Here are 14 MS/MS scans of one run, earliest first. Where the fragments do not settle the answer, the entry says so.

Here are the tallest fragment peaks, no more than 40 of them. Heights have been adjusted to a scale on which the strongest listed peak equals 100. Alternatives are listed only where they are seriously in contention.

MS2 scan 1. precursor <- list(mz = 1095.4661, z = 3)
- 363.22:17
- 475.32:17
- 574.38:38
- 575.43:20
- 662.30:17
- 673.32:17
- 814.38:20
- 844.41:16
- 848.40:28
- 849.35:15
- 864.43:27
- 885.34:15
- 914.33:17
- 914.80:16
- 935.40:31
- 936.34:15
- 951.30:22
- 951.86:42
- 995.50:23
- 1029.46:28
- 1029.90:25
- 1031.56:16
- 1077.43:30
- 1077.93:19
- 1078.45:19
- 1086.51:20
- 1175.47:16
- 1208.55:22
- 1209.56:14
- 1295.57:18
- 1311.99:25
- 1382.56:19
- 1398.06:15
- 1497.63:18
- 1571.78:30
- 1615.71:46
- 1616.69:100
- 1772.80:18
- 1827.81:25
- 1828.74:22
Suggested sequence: (tmtpro)-HC(cam)LVN(deam)M(ox)ETSC(cam)SFDSSIC(cam)SGEGDDSLR, 85%; else (tmtpro)-HC(cam)LVNM(ox)ETSC(cam)SFDSSIC(cam)SGEGDDSLR at M+1, 5%
Formula: C124[13C]7H207N35[15N]2O53S4
Calculated monoisotopic mass: 3283.3698 Da
Intensity explained: 47%
Backbone bonds with an ion: 8 of 25
Marked peaks (top candidate): {"951.86": "b13 2+", "574.38": "a2", "935.40": "y9", "1077.43": "y10-H2O", "848.40": "y8", "1311.99": "b20 2+", "1029.90": "b15-H2O 2+", "995.50": "b14 2+", "1208.55": "y11", "1086.51": "b16-H2O 2+", "1382.56": "y13", "1497.63": "y14", "1295.57": "y12", "662.30": "y6", "1031.56": "y19-H2O 2+", "1175.47": "b17 2+", "1398.06": "b22 2+", "849.35": "y8 M+1", "936.34": "y9 M+1", "1209.56": "y11 M+1"}

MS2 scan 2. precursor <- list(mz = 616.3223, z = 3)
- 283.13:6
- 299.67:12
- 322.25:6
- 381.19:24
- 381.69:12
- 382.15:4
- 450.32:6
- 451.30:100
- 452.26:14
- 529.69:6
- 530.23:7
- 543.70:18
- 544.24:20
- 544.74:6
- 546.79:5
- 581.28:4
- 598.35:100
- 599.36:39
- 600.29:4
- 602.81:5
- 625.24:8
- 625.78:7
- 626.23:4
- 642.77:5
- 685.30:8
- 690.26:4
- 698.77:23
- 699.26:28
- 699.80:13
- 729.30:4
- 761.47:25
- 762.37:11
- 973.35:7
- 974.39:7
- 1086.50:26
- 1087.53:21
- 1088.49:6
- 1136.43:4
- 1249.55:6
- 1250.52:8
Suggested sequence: TYHEVVDEIYFK(tmtpro), 80%; else other, 20%
Marked peaks: {"451.30": "y1", "598.35": "y2", "599.36": "y2 M+1", "699.26": "b11 2+", "1086.50": "b9", "761.47": "y3", "381.19": "y3 2+", "1087.53": "b9 M+1", "544.24": "b9 2+", "452.26": "y1 M+1", "299.67": "y2 2+", "762.37": "y3 M+1", "625.24": "b10 2+", "973.35": "b8", "1249.55": "b10", "581.28": "y2-NH3", "729.30": "b6"}

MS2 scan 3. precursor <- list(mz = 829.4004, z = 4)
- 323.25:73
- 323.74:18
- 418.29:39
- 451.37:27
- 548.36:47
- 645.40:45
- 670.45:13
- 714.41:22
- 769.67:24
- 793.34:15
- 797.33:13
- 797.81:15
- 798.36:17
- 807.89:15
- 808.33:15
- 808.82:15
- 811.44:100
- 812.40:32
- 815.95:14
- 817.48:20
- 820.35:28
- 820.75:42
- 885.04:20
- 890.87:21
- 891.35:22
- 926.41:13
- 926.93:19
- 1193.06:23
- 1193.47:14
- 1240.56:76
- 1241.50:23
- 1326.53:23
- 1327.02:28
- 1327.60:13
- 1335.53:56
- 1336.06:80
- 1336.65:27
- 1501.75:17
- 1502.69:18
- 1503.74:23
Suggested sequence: GSHHPDYTALSSGDLGGQAGVDFDPSTPPK(tmtpro), 90%
Formula: C138[13C]7H217N37[15N]2O50
Calculated monoisotopic mass: 3313.5812 Da
Intensity explained: 34%
Backbone bonds with an ion: 8 of 29
Marked peaks: {"1336.06": "b27 2+", "323.25": "y3 2+", "548.36": "y2", "645.40": "y3", "451.37": "y1", "769.67": "b15 2+", "1326.53": "b27-H2O 2+", "1193.06": "b24 2+", "891.35": "b18 2+", "798.36": "b16 2+", "926.41": "b19 2+"}

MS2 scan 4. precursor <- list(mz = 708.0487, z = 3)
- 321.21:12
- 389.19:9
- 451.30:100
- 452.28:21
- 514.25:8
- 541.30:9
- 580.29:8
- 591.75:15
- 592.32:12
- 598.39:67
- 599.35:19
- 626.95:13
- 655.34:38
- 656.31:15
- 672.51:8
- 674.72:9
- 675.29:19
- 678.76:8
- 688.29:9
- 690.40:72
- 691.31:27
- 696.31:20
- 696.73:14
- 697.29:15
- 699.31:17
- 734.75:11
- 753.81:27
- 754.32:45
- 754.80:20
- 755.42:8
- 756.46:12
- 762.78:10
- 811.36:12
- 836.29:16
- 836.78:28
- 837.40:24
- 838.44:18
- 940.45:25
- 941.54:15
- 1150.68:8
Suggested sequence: IIQGQGVDEPLSETGFK(tmtpro), 99%
Formula: C88[13C]7H153N21[15N]2O31
Calculated monoisotopic mass: 2121.1278 Da
Intensity explained: 49%
Backbone bonds with an ion: 8 of 16
Marked peaks: {"451.30": "y1", "598.39": "y2", "655.34": "y3", "753.81": "b15-H2O 2+", "940.45": "b9", "452.28": "y1 M+1", "696.31": "b7", "599.35": "y2 M+1", "836.29": "b16 2+", "591.75": "y8 2+", "941.54": "b9 M+1", "756.46": "y4", "811.36": "b8", "762.78": "b15 2+", "580.29": "b6-NH3 or y2-H2O", "1150.68": "b11"}

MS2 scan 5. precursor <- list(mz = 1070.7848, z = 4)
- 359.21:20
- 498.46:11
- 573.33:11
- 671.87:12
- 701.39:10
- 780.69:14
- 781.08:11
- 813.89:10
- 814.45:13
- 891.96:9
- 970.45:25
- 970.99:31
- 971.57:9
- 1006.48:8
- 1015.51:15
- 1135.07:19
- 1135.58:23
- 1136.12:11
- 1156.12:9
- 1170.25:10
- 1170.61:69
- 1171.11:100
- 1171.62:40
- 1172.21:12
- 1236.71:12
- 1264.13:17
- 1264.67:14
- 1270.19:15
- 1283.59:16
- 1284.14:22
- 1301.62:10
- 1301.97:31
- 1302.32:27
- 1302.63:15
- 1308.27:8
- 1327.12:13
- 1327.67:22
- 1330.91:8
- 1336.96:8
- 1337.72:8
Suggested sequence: (tmtpro)-EK(tmtpro)EPSYPM(ox)PVQETQAPESPGENSEQALQTLSPR at M+1, 45%; else (tmtpro)-EK(tmtpro)EPSYPM(ox)PVQETQAPESPGEN(deam)SEQALQTLSPR, 15%; else (tmtpro)-EK(tmtpro)EPSYPM(ox)PVQ(deam)ETQAPESPGENSEQALQTLSPR, 10%; else (tmtpro)-EK(tmtpro)EPSYPM(ox)PVQETQAPESPGENSEQ(deam)ALQTLSPR, 10%; else other, 20%
Marked peaks (top candidate): {"1170.61": "b15 2+", "970.45": "y18 2+", "1135.58": "b14 2+", "1284.14": "b17 2+", "359.21": "y3", "1327.12": "b18 2+", "814.45": "y7", "671.87": "b6 2+", "498.46": "b3 2+", "573.33": "y5", "813.89": "y15 2+", "701.39": "y6", "891.96": "b10 2+", "1006.48": "y19 2+"}

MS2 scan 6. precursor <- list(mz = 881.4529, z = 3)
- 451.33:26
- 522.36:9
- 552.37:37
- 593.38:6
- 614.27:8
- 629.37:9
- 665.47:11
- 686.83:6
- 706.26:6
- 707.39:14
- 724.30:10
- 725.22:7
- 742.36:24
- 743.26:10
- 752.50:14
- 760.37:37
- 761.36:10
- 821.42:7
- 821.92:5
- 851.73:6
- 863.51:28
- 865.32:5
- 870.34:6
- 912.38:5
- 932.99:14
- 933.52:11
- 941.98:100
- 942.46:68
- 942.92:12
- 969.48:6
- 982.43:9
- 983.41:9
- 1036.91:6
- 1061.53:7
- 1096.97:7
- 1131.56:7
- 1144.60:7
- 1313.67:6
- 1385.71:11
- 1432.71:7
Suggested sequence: STQEQSVPAESAAVLNDYSLTK(tmtpro), 90%
Formula: C107[13C]7H185N27[15N]2O42
Calculated monoisotopic mass: 2641.3407 Da
Intensity explained: 51%
Backbone bonds with an ion: 6 of 21
Marked peaks: {"941.98": "y15 2+", "552.37": "y2", "760.37": "b7", "451.33": "y1", "742.36": "b7-H2O", "752.50": "y4", "932.99": "y15-H2O 2+", "1385.71": "b14", "665.47": "y3", "761.36": "b7 M+1", "743.26": "b7-H2O M+1", "629.37": "y8 2+"}

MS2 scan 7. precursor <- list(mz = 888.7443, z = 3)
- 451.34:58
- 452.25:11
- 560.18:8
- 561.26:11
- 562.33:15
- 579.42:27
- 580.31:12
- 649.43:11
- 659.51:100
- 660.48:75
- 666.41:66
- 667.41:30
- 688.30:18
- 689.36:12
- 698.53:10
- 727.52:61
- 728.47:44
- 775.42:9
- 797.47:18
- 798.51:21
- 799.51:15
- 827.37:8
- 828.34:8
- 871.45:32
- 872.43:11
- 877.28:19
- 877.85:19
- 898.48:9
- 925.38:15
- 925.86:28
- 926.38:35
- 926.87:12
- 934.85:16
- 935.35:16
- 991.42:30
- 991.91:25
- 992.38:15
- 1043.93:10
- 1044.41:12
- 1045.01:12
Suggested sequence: WC(cam)NVQSTQDEFEELTMSQK(tmtpro), 90%
Formula: C107[13C]7H175N27[15N]2O40S2
Calculated monoisotopic mass: 2663.2168 Da
Intensity explained: 34%
Backbone bonds with an ion: 9 of 18
Marked peaks: {"666.41": "y3", "451.34": "y1", "667.41": "y3 M+1", "579.42": "y2", "797.47": "y4", "688.30": "b5", "562.33": "y2-NH3", "925.38": "b15-H2O 2+", "580.31": "y2 M+1", "452.25": "y1 M+1", "649.43": "y3-NH3", "698.53": "b11 2+", "775.42": "b6", "898.48": "y5", "827.37": "b13 2+", "560.18": "b4 or b9 2+"}

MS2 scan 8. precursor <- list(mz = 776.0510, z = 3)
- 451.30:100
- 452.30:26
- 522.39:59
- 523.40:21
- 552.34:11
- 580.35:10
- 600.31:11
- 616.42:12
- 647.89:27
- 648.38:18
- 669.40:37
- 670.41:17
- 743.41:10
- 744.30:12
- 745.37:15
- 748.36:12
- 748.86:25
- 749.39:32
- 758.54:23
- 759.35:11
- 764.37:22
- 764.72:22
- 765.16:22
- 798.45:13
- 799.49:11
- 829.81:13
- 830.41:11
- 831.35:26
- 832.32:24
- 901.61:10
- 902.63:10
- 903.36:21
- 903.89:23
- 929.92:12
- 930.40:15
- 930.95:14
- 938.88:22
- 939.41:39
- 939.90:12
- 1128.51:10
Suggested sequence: EAPETDTSPSLWDVEFAK(tmtpro), 90%
Formula: C98[13C]7H157N21[15N]2O36
Calculated monoisotopic mass: 2325.1337 Da
Intensity explained: 50%
Backbone bonds with an ion: 7 of 17
Marked peaks: {"451.30": "y1", "522.39": "y2", "669.40": "y3", "831.35": "b8", "452.30": "y1 M+1", "748.86": "y10 2+", "765.16": "b14 2+", "938.88": "b17 2+", "523.40": "y2 M+1", "903.36": "b16 2+", "670.41": "y3 M+1", "798.45": "y4", "829.81": "b15 2+", "744.30": "b7", "1128.51": "b11"}

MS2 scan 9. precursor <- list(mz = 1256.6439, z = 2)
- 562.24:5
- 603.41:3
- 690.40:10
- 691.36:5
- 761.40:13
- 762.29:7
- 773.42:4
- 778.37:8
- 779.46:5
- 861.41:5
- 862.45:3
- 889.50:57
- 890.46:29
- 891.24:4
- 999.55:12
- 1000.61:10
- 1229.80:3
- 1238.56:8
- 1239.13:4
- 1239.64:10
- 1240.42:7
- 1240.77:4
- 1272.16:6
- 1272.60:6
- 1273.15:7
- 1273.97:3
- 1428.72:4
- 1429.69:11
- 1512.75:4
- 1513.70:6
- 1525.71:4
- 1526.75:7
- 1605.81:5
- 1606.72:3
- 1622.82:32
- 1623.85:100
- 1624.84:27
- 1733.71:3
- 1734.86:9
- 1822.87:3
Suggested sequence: (tmtpro)-AGEQAQPPGDQEPEAVLAMLR at M+1, 85%; else other, 15%
Formula: C101[13C]7H176N28[15N]2O36S
Calculated monoisotopic mass: 2510.2760 Da
Intensity explained: 48%
Backbone bonds with an ion: 9 of 20
Marked peaks: {"889.50": "b6", "1622.82": "y15", "890.46": "b6 M+1", "761.40": "b5", "999.55": "y9", "1239.64": "y11-NH3", "690.40": "b4", "1238.56": "b10-NH3", "762.29": "b5 M+1", "562.24": "b3", "691.36": "b4 M+1", "861.41": "a6", "1605.81": "y15-NH3", "1525.71": "y14", "773.42": "y7", "1428.72": "y13", "1512.75": "b12", "603.41": "y5", "1606.72": "y15-NH3 M+1"}

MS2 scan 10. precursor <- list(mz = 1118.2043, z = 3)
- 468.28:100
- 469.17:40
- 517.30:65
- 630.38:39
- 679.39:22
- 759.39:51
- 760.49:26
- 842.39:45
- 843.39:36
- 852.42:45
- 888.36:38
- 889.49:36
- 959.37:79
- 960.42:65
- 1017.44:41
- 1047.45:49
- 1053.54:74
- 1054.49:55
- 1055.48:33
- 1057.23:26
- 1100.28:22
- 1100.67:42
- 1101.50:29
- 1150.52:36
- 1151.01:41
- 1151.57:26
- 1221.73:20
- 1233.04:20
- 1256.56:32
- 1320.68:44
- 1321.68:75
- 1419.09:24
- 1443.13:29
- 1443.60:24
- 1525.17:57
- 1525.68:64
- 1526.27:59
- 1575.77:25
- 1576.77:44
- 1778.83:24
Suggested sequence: (tmtpro)-YPNYPN(deam)PAVNNDIC(cam)LDEVAEELNVER, 45%; else (tmtpro)-YPNYPNPAVNN(deam)DIC(cam)LDEVAEELNVER, 20%; else (tmtpro)-YPNYPNPAVN(deam)NDIC(cam)LDEVAEELNVER, 15%; else (tmtpro)-YPN(deam)YPNPAVNNDIC(cam)LDEVAEELNVER, 5%; else other, 15%
Marked peaks (top candidate): {"468.28": "b1", "959.37": "y8 or y16 2+", "1321.68": "b9", "517.30": "y4", "1525.68": "b24 2+", "759.39": "y6", "842.39": "b4", "469.17": "b1 M+1", "630.38": "y5", "888.36": "y7", "1150.52": "y20 2+", "1256.56": "y22 2+", "1443.13": "y25 2+", "760.49": "y6 M+1", "1057.23": "y18-H2O 2+", "1575.77": "y13", "1419.09": "b22 2+", "679.39": "b3", "1233.04": "b19 2+"}

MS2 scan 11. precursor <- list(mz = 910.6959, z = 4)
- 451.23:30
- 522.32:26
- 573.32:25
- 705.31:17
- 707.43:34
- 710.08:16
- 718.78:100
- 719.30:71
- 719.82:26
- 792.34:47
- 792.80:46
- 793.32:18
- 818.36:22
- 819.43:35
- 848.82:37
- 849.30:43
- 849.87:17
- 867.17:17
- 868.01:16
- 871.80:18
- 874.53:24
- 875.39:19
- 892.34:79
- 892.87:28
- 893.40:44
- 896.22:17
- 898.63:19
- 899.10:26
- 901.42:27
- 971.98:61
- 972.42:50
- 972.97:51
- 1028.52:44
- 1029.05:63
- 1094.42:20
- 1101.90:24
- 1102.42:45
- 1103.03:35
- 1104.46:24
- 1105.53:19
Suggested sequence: (tmtpro)-AAEELDMENEFLLPPVFGEEYEEQPRPR at M+1, 60%; else other, 40%
Marked peaks: {"971.98": "y16 2+", "1102.42": "y18 2+", "1028.52": "y17 2+", "818.36": "b5", "867.17": "y14 2+", "705.31": "b4"}

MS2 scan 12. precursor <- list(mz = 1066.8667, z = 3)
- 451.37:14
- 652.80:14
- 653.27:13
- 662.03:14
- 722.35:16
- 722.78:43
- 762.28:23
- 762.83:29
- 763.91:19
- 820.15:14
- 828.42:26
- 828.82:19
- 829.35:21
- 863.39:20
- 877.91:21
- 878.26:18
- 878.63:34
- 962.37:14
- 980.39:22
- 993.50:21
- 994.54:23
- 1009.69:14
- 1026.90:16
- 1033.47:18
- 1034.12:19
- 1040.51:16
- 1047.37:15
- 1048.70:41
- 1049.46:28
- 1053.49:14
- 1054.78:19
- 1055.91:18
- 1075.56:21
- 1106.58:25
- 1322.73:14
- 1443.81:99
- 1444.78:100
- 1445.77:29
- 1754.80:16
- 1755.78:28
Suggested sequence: (tmtpro)-C(cam)LNTAELSESDMVPGTILVTEEELSR at M+1, 90%
Formula: C128[13C]7H226N32[15N]2O50S2
Calculated monoisotopic mass: 3196.5804 Da
Intensity explained: 51%
Backbone bonds with an ion: 8 of 25
Marked peaks: {"1444.78": "y13 M+1", "1443.81": "y13", "722.78": "y13 2+", "762.83": "b11 2+ or y14-H2O 2+", "828.42": "y15-H2O 2+ or b12 2+", "1106.58": "b7", "762.28": "y6", "993.50": "b6", "1075.56": "y9", "877.91": "b13 2+", "863.39": "y7", "1754.80": "b13", "662.03": "b9 2+", "962.37": "y8", "1053.49": "b17-H2O 2+ or b17-NH3 2+", "1322.73": "b9"}

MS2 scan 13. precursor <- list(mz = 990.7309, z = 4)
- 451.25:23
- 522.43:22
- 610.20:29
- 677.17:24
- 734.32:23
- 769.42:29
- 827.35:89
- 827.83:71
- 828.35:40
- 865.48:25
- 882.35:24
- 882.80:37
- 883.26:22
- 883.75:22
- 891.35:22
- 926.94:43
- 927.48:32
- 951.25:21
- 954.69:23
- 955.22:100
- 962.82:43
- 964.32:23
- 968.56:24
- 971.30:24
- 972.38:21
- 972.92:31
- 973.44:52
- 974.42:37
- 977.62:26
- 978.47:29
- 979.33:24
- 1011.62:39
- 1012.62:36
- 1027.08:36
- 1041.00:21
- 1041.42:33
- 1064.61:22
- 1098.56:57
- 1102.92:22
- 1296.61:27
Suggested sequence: NLLTDVLLESPVDGWQVVEAQGEDNM(ox)ETEHGSK(tmtpro), 85%; else other, 15%
Formula: C163[13C]7H268N42[15N]2O62S
Calculated monoisotopic mass: 3958.9067 Da
Intensity explained: 39%
Backbone bonds with an ion: 9 of 32
Marked peaks: {"955.22": "y23 3+", "1098.56": "b10", "926.94": "y14 2+", "962.82": "y6", "1011.62": "b9", "1027.08": "y25 3+", "1041.42": "y16 2+", "769.42": "b7", "865.48": "b8-NH3", "677.17": "y9 2+", "734.32": "y10 2+ or b14 2+", "451.25": "y1", "1064.61": "y26 3+", "891.35": "b16 2+ or y13 2+"}

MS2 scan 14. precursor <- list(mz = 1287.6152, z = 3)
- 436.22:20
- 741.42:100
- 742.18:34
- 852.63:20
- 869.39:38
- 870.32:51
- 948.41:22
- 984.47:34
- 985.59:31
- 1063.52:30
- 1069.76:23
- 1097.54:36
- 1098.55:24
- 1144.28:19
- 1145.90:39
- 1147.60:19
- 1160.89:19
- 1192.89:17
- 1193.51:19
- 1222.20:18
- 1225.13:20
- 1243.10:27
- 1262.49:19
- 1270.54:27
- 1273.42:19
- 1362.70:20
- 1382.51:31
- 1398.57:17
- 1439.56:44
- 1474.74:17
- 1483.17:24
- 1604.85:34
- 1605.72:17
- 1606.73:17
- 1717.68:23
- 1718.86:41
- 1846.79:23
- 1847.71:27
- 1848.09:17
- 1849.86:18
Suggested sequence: (tmtpro)-MPGQTEDPAELMLENYDTM(ox)YLLDQPVLEQR at M+1, 80%; else other, 20%
Marked peaks: {"741.42": "y6", "869.39": "y7", "1097.54": "y9", "984.47": "y8", "1604.85": "b12", "1382.51": "b21 2+", "1063.52": "b7", "1847.71": "b14 M+1", "1098.55": "y9 M+1", "1717.68": "b13", "1846.79": "b14", "948.41": "b6", "436.22": "b1", "1605.72": "b12 M+1"}

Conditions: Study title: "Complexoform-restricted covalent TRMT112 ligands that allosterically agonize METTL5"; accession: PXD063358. The sample was obtained from Homo sapiens. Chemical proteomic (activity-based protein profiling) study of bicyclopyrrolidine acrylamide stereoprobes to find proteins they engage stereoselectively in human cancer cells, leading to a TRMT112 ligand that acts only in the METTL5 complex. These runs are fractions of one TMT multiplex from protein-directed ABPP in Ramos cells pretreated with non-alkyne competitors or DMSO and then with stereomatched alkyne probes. Ramos cells treated with competitors (50 µM, 3 h) then alkyne probes (10 µM, 1 h); lysate click-conjugated to biotin-azide, streptavidin-enriched, on-bead trypsin digest, TMT labelled, fractionated; C18 nanoLC, Orbitrap MS3-based TMT quantification. Enzyme: trypsin. Fragmented by CID. The fragment scans are low resolution (about ±0.5 m/z).